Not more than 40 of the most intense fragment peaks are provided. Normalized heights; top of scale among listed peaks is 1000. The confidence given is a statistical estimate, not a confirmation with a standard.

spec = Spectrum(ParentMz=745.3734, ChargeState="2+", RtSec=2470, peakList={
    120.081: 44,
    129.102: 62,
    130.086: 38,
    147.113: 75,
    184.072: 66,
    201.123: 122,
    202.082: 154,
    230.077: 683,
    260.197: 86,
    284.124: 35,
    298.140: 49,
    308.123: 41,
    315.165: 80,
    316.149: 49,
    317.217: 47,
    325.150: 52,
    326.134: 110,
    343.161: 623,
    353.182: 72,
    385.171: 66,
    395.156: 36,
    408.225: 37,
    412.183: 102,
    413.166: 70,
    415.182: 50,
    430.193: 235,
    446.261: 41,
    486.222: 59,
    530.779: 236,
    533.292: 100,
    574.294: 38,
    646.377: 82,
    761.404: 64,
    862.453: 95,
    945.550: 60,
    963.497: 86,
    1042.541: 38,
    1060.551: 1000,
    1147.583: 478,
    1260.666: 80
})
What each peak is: y1-H2O = 129.102, y1-NH3 = 130.086, y1 = 147.113, int LS = 201.123, a2 = 202.082, b2 = 230.077, y2 = 260.197, int DLS-H2O = 298.140, a3 = 315.165, int DLS = 316.149, y3 = 317.217, b3-H2O = 325.150, b3-NH3 = 326.134, b3 = 343.161, b4-H2O = 412.183, b4-NH3 = 413.166, int PTTD = 415.182, b4 = 430.193, y4 = 446.261, y10++ = 530.779, y5 = 533.292, y11++ = 574.294, y6 = 646.377, y7 = 761.404, y8 = 862.453, y9 = 963.497, y10-H2O = 1042.541, y10 = 1060.551, y11 = 1147.583, y12 = 1260.666
Top hit: NDLSPTTDLSEGLK [near certain]
Molecular formula: C62H104N16O26
Precursor error: +1.0 ppm
Intensity explained: 91%
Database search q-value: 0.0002
Taxon: Psylliodes chrysocephalus
Order not fixed by the main ion series: N1-D2

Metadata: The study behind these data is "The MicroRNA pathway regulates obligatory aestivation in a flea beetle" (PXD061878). Sample organism: Psylliodes chrysocephalus. Conditions of this sample: material: whole body, adult females (pool of 4). Protein digestion was performed with trypsin. Acquisition: HCD on Q Exactive.